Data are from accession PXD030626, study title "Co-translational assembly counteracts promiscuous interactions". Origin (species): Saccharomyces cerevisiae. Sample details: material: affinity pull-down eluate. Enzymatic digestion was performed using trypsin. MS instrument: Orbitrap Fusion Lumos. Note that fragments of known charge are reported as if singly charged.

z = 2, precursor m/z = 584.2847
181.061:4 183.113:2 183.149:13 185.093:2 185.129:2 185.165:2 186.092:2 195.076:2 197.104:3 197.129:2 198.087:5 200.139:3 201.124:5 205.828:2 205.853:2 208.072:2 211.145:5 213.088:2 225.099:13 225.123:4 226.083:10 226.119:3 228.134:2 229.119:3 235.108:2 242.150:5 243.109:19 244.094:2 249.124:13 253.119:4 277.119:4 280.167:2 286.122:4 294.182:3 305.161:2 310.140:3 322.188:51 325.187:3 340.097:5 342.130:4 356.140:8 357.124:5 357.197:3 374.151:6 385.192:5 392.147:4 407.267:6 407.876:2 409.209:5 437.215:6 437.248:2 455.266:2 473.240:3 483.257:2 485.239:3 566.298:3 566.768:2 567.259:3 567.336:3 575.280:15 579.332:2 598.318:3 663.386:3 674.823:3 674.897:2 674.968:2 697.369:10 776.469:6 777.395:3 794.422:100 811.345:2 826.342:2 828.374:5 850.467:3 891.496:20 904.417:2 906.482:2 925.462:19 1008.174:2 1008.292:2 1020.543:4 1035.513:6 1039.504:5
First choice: QNMPIFDFR (0.99)
Calculated monoisotopic mass: 1166.5543 Da
Matched intensity: 58%
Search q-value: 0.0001
Taxon: Saccharomyces cerevisiae
Measured neutral mass: 1166.555 Da
Order taken from the database: I5-F6, F8-R9
Labelled peaks: y2 (322.188); y3 (437.215); y5 (697.369); y6 (794.422); y7 (925.462); y8 (1039.504); b2 (243.109); b3 (374.151); y2-17 (305.161); y6-17 (777.395); b2-18 (225.099); b2-17 (226.083); b3-18 (356.140); b3-17 (357.124); b5-17 (567.259); b7-18 (828.374); precursor-18(2+) (575.280); internal-PI-28 (183.149); internal-PI (211.145); internal-PIFD (473.240)